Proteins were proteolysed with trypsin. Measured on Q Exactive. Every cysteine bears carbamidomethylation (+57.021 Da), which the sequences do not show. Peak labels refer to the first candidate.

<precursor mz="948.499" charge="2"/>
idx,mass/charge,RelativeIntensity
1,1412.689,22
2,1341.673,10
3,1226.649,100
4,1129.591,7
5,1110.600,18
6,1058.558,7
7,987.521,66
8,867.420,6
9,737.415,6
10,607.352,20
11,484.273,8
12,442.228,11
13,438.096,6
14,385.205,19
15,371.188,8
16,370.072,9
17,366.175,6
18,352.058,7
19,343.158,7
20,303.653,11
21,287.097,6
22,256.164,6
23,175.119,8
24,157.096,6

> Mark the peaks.
157.096: int. VG
175.119: y(1)
256.164: int. VGV
343.158: int. GVAD
371.188: int. DVGV
385.205: b(4)
484.273: b(5)
607.352: y(5)
987.521: y(9)
1058.558: y(10)
1129.591: y(11)
1226.649: y(12)
1341.673: y(13)

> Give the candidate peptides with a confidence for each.
IDVGVADPAAPAPDALTFR
Chance of being right: 99%